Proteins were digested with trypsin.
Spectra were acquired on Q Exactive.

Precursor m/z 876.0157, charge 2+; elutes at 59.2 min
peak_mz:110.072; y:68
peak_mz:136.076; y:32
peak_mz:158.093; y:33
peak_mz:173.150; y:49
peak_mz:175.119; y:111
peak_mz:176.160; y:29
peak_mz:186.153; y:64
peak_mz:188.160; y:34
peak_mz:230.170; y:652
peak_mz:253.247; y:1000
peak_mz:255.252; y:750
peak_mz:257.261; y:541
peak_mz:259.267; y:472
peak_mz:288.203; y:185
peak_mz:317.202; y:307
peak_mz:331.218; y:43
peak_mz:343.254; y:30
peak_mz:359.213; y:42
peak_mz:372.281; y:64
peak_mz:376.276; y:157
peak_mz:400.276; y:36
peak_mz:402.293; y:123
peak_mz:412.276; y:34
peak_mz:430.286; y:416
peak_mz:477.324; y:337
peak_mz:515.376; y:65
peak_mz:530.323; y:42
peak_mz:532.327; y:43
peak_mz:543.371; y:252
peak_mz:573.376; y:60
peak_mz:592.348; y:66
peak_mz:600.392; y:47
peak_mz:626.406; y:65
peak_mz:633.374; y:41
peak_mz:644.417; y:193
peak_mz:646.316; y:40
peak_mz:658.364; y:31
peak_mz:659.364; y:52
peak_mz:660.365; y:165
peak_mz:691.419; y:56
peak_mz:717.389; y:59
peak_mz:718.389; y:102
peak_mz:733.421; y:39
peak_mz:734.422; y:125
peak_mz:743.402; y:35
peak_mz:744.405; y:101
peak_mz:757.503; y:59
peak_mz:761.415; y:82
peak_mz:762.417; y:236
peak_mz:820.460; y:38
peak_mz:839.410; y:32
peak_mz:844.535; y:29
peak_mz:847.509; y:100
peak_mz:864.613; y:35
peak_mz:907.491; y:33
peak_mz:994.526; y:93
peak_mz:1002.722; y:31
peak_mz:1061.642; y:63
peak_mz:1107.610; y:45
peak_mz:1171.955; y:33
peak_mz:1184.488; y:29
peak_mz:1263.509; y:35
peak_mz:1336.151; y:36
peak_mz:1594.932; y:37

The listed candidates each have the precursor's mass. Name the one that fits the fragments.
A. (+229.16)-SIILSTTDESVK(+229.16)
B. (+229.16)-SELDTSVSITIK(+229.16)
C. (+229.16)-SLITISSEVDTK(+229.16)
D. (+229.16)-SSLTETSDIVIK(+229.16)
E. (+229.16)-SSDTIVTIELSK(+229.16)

(+229.16)-SLITISSEVDTK(+229.16) (C). The counts of b and y ions that match are 7 for A, 2 for B, 14 for C, 2 for D and 2 for E.

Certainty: confident
Peak assignments:
m/z 230.170: tag ion
m/z 317.202: b1
m/z 376.276: y1
m/z 402.293: a2
m/z 412.276: b2-H2O
m/z 430.286: b2
m/z 477.324: y2
m/z 515.376: a3
m/z 543.371: b3
m/z 592.348: y3
m/z 626.406: b4-H2O
m/z 644.417: b4
m/z 691.419: y4
m/z 757.503: b5
m/z 820.460: y5
m/z 844.535: b6
m/z 907.491: y6
m/z 994.526: y7
m/z 1107.610: y8